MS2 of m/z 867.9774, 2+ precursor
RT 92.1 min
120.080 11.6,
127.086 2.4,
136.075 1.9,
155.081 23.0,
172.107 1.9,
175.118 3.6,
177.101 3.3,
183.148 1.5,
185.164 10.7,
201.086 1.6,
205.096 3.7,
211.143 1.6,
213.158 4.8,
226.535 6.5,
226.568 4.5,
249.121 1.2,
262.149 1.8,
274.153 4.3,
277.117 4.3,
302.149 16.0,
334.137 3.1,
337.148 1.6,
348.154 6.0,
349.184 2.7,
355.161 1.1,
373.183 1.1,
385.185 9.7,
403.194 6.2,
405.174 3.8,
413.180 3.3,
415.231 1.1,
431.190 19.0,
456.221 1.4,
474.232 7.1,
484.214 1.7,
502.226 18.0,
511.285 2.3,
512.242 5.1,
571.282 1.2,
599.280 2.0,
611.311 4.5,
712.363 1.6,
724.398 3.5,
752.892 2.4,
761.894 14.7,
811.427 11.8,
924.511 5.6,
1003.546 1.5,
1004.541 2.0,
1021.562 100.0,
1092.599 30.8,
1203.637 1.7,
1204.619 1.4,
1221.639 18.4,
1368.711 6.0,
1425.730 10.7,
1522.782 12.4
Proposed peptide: LVPGFEAPISLVYSSR, firm, 99%
Elemental formula: C81H127N19O23
Calculated mass: 1733.9352 Da
Precursor error: +2.9 ppm
Explained intensity: 88%
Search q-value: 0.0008
Ion assignments:
m/z 175.118: y1
m/z 262.149: y2
m/z 349.184: y3
m/z 512.242: y4
m/z 611.311: y5
m/z 724.398: y6
m/z 1021.562: y9
m/z 511.285: y9²⁺
m/z 1092.599: y10
m/z 1221.639: y11
m/z 1368.711: y12
m/z 1425.730: y13
m/z 1522.782: y14
m/z 761.894: y14²⁺
m/z 213.158: b2
m/z 811.427: b8
m/z 924.511: b9
m/z 1003.546: y9-H2O
m/z 1004.541: y9-NH3
m/z 1203.637: y11-H2O
m/z 1204.619: y11-NH3
m/z 752.892: y14-H2O²⁺
m/z 185.164: a2
m/z 127.086: int(PG-CO)
m/z 155.081: int(PG)
m/z 177.101: int(GF-CO)
m/z 183.148: int(PI-CO)
m/z 201.086: int(EA)
m/z 205.096: int(GF)
m/z 211.143: int(PI)
m/z 249.121: int(FE-CO)
m/z 277.117: int(FE)
m/z 302.149: int(PGF)
m/z 334.137: int(GFE)
m/z 348.154: int(FEA)
m/z 405.174: int(GFEA)
m/z 431.190: int(PGFE)
m/z 502.226: int(PGFEA)
m/z 599.280: int(PGFEAP)
m/z 120.080: imm. F
m/z 136.075: imm. Y

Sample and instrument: Experimental condition: material: tomb wall material. The digest was prepared with trypsin. The peptides were measured on Orbitrap Exploris 480.